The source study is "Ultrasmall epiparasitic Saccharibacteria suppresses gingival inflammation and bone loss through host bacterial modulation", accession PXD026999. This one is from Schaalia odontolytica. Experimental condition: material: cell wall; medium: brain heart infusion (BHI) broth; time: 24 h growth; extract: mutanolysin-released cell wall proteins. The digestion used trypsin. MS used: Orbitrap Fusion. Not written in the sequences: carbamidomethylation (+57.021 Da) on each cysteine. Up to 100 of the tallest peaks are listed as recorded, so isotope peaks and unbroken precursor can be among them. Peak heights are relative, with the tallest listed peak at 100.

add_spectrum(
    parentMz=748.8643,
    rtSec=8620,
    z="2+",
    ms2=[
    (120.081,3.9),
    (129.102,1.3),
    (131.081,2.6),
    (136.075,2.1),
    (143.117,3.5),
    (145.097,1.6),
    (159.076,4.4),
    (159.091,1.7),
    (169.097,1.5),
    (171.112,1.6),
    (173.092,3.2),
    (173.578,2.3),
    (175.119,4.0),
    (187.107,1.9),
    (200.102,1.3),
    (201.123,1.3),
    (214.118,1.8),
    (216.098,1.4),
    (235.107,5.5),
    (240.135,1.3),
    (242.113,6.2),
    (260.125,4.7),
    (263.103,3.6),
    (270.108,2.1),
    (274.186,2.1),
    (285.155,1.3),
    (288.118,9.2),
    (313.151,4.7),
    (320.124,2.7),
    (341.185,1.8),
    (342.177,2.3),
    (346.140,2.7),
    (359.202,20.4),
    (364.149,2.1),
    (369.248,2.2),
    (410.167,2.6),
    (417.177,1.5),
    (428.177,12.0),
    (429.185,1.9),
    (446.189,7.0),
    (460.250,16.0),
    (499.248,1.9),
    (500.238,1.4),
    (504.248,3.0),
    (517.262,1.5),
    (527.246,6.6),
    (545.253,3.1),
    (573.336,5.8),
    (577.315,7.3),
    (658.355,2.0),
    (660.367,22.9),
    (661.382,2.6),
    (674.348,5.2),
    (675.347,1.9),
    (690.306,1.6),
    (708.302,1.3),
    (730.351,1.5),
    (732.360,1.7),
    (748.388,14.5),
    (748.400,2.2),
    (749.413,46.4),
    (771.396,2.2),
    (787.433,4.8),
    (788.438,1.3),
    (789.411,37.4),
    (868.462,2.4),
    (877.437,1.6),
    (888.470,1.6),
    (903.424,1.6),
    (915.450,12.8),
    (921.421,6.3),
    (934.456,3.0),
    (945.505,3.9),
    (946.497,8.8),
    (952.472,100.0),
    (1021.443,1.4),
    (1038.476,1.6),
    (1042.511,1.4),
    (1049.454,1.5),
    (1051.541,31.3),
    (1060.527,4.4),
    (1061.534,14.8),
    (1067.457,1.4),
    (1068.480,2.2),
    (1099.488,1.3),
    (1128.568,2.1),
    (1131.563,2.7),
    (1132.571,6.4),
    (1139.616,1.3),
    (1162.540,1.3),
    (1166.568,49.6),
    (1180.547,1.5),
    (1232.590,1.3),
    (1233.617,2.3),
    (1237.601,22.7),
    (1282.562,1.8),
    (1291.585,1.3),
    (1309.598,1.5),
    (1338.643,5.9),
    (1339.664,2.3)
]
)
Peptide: SATADVYESLTPSR 99%
Elemental formula: C63H101N17O25
Mass error: -0.9 ppm
Intensity explained: 62%
Cleavages seen: 11 of 13
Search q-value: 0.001
Precursor neutral mass: 1495.714 Da
Fragment ions: a2 at 131.081, immonium Y at 136.075, internal AT-CO at 145.097, b2 at 159.076, internal AT at 173.092, y1 at 175.119, internal SL at 201.123, b3-H2O at 242.113, b3 at 260.125, internal TAD-H2O at 270.108, internal TAD at 288.118, b4-H2O at 313.151, y3-NH3 at 342.177, y3 at 359.202, b5-H2O at 428.177, b5 at 446.189, y4 at 460.250, y9-H2O^2+ at 517.262, b6-H2O at 527.246, b6 at 545.253, y5 at 573.336, y6 at 660.367, b7-H2O at 690.306, y7-H2O at 771.396, y7 at 789.411, y8-H2O at 934.456, y8 at 952.472, y9 at 1051.541, y10 at 1166.568, y11 at 1237.601, y12 at 1338.643